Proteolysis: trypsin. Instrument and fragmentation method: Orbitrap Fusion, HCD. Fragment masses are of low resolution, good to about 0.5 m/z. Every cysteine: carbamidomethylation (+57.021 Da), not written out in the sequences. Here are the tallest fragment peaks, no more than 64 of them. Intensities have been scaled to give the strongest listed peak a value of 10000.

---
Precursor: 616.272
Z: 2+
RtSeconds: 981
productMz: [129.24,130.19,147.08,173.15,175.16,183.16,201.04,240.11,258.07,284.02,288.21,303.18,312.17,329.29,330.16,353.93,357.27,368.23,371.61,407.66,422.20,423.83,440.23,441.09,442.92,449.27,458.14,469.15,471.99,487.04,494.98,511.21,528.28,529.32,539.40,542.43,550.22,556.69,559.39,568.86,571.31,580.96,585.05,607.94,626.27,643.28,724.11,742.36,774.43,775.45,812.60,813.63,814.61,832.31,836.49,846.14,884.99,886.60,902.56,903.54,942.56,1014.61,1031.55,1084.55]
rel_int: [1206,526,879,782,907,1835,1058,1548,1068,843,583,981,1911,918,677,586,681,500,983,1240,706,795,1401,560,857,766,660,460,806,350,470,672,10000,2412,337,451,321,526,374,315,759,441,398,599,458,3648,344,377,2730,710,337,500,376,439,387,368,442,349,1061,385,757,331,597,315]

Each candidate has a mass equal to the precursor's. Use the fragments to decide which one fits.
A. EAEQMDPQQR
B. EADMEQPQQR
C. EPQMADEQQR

A fits best. Matched ions (b and y): 10 for A, 5 for B and 2 for C.

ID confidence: 99%
Assigned peaks:
* 175.16 = y1
* 303.18 = y2
* 528.28 = y4
* 643.28 = y5
* 774.43 = y6
* 902.56 = y7
* 1031.55 = y8
* 201.04 = b2
* 330.16 = b3
* 458.14 = b4
* 511.21 = y4-17
* 626.27 = y5-17
* 442.92 = y7-18^2
* 1084.55 = y9-18
* 183.16 = b2-18
* 312.17 = b3-18
* 440.23 = b4-18
* 571.31 = b5-18
* 173.15 = a2
* 529.32 = y4 13C
* 775.45 = y6 13C
* 903.54 = y7 13C